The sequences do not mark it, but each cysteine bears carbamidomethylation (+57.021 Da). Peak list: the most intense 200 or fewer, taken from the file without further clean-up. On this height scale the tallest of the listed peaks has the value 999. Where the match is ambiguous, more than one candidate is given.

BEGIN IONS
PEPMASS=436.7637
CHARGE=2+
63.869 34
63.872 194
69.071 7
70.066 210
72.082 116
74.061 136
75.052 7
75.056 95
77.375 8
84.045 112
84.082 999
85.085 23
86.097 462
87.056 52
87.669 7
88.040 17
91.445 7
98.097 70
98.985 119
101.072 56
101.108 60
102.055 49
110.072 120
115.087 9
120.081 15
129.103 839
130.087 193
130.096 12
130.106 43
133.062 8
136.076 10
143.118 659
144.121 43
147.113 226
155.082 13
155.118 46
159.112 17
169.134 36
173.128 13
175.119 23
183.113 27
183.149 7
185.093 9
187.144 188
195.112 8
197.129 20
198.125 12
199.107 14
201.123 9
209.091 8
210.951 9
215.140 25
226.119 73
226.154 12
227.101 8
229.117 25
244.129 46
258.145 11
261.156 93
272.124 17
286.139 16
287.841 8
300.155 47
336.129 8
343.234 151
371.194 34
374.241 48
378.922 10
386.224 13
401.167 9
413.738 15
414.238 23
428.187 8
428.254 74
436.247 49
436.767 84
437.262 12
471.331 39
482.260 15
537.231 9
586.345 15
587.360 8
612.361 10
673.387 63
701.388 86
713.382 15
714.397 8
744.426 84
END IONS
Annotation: imm V at 72.082, imm E-H2O at 84.045, imm K-NH3 at 84.082, imm K-NH3 M+1 at 85.085, imm L/I at 86.097, imm N at 87.056, a1 at 101.108, imm E at 102.055, y1-H2O at 129.103, y1-NH3 at 130.087, y1-H2O M+1 at 130.106, y1 at 147.113, b2-NH3 at 183.113, y2-NH3 at 244.129, y2 at 261.156, int(AAE) at 272.124, int(AEV) at 300.155, int(AAEV) at 371.194, y3 at 374.241, p-NH3 2+ at 428.254, p 2+ at 436.767, b5-NH3 at 482.260, y6 at 673.387, y7 at 744.426
Proposed sequence: KAAEVLNK
ID confidence: 80%
Measured neutral mass: 871.513 Da

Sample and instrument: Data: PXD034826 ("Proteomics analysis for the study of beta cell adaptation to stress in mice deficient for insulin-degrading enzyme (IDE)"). Source organism: Mus musculus. Sample details: strain: NOD; material: pancreatic islets. Protease used: trypsin. MS/MS acquired on timsTOF. Processing: isotope clusters collapsed and converted to charge 1; other peaks left as measured.